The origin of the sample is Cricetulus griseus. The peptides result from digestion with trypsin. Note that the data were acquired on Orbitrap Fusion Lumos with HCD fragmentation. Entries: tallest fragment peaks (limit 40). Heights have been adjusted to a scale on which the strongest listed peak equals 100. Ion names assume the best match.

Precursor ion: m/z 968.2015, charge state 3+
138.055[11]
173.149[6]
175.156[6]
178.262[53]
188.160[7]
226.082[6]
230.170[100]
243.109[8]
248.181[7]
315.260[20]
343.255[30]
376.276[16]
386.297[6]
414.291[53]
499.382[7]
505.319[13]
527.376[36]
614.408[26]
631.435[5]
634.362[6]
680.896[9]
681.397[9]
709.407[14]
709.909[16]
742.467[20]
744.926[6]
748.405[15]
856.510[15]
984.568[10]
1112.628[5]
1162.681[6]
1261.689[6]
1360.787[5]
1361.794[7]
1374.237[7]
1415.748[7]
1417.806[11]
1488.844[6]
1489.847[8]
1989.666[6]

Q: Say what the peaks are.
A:
m/z 376.276: y(1) +K[+229.1629]
m/z 505.319: y(2) +E
m/z 634.362: y(3) +E
m/z 748.405: y(4) +N
m/z 1162.681: y(6) +GK[+229.1629]
m/z 1360.787: y(8) +PT
m/z 680.896: y(8)++
m/z 1417.806: y(9) +G
m/z 709.407: y(9)++
m/z 1488.844: y(10) +A
m/z 744.926: y(10)++
m/z 343.255: b(1) +[+229.1629]-L
m/z 414.291: b(2) +A
m/z 527.376: b(3) +L
m/z 614.408: b(4) +S
m/z 742.467: b(5) +Q
m/z 856.510: b(6) +N
m/z 984.568: b(7) +Q
m/z 1112.628: b(8) +Q
m/z 315.260: a(1)
m/z 386.297: a(2)
m/z 499.382: a(3)
m/z 243.109: internal QN
m/z 230.170: tag ion
m/z 681.397: y(8)++ M+1
m/z 709.909: y(9)++ M+1
m/z 1361.794: y(8) M+1
m/z 1489.847: y(10) M+1

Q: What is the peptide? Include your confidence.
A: {"[+229.1629]-LALSQNQQSSGAAGPTGK[+229.1629]NEEK[+229.1629]": "confident, 99%"}

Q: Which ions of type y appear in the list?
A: y1, y2, y3, y4, y6, y8, y9 and y10.

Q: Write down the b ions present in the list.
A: b1, b2, b3, b4, b5, b6, b7 and b8.

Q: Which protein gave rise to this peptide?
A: Luc7-like protein (H671_7g18395, A0A061I0C4), residues 120 to 141; the same sequence is also encoded elsewhere (other genes: 1).

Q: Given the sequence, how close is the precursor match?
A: The calculated value is m/z 968.1994, and the resulting error is +2.1 ppm.